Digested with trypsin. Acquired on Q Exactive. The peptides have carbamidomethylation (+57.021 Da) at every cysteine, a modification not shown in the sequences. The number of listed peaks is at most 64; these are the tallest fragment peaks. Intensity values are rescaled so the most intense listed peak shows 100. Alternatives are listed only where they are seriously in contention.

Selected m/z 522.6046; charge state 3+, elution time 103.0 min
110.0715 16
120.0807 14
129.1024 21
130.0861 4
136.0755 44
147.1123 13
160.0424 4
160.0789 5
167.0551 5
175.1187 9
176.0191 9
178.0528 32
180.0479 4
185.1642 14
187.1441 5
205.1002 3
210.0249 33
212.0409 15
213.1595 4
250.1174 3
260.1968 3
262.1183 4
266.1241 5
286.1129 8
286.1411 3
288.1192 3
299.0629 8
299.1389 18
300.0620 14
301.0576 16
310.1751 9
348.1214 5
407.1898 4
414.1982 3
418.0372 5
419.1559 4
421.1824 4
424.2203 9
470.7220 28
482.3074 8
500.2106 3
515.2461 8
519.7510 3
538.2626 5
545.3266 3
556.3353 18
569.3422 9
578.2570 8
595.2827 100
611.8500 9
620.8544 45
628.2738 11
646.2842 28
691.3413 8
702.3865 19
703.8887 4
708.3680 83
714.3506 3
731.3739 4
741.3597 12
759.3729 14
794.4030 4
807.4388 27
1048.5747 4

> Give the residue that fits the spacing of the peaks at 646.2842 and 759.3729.
Delta = 113.0887; match: leucine or isoleucine (L/I) (residue mass 113.0841).

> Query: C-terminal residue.
K (lysine).

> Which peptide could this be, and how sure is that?
MTDAVGALVLGNNYK (secure)

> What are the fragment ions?
- y1, 147.1123
- y2, 310.1751
- y3, 424.2203
- y4, 538.2626
- y5, 595.2827
- y6, 708.3680
- y7, 807.4388
- y10, 1048.5747
- b3, 348.1214
- b4, 419.1559
- b7, 646.2842
- b8, 759.3729
- y1-18, 129.1024
- y1-17, 130.0861
- y3-17, 407.1898
- y5-17, 578.2570
- y6-17, 691.3413
- b5-18, 500.2106
- b7-18, 628.2738
- b8-18, 741.3597
- a2, 205.1002
- a8, 731.3739
- LV-28 internal, 185.1642
- LV internal, 213.1595
- GNN internal, 286.1129
- DAV internal, 286.1411
- TDA internal, 288.1192
- Y immonium, 136.0755

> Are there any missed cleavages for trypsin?
Zero missed sites.

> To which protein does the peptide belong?
NAD-specific glutamate dehydrogenase (gdhB, Q9HZE0), residues 1204 to 1218.

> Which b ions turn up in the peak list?
b3, b4, b7 and b8.